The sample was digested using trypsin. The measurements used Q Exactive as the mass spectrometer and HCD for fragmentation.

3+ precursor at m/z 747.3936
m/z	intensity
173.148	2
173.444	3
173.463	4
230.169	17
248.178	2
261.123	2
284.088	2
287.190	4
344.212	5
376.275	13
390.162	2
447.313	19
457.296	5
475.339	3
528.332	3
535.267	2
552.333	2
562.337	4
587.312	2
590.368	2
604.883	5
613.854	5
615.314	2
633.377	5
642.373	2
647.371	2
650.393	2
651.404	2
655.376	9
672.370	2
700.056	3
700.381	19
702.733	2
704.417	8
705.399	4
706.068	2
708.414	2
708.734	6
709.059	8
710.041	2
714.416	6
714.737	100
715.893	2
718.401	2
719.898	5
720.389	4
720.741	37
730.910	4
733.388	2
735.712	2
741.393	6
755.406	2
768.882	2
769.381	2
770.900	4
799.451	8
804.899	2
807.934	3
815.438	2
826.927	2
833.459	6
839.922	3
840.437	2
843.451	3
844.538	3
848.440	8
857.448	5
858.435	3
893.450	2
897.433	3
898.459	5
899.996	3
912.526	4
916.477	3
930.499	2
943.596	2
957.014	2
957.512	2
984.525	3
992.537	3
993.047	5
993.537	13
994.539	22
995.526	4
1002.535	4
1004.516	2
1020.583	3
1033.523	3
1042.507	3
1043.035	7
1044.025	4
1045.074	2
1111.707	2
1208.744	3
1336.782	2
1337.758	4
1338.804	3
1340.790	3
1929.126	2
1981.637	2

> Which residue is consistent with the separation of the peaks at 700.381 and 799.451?
Taking the difference yields 99.070, in agreement with valine (V), residue mass 99.068.

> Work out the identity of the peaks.
y1 376.275, y2 447.313, y3 562.337, y4 633.377, y5 704.417, y6 833.459, y12²⁺ 770.900, b1 344.212, b2 457.296, b3 528.332, b5 700.381, b6 799.451, b7 912.526, b10²⁺ 613.854, b12²⁺ 768.882, b14²⁺ 839.922, b15²⁺ 897.433, y6-H2O 815.438, y7-H3PO4 916.477, y11-H3PO4²⁺ 672.370, y14-H3PO4²⁺ 807.934, y15-H3PO4²⁺ 843.451, y16-H3PO4²⁺ 899.996, b11-H3PO4²⁺ 655.376, b12-H3PO4²⁺ 719.898, b13-H3PO4²⁺ 755.406, b15-H3PO4²⁺ 848.440, p-H3PO4³⁺ 714.737, p-H2O³⁺ 741.393, tag ion 230.169, b12²⁺ iso1 769.381

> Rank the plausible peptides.
- [TMT6plex]-NLAGDVIGTRT[Phospho]EAADAK[TMT6plex]: 0.95

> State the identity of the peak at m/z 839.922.
For m/z 839.922, the assignment is b14²⁺: the first 14 residues (NLAGDVIGTRTEAA), charge 2+.

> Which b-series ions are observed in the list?
b1, b2, b3, b5, b6, b7, b10, b12, b14 and b15.

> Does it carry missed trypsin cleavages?
Total missed: 1 (after R10).

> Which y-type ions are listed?
y1, y2, y3, y4, y5, y6 and y12.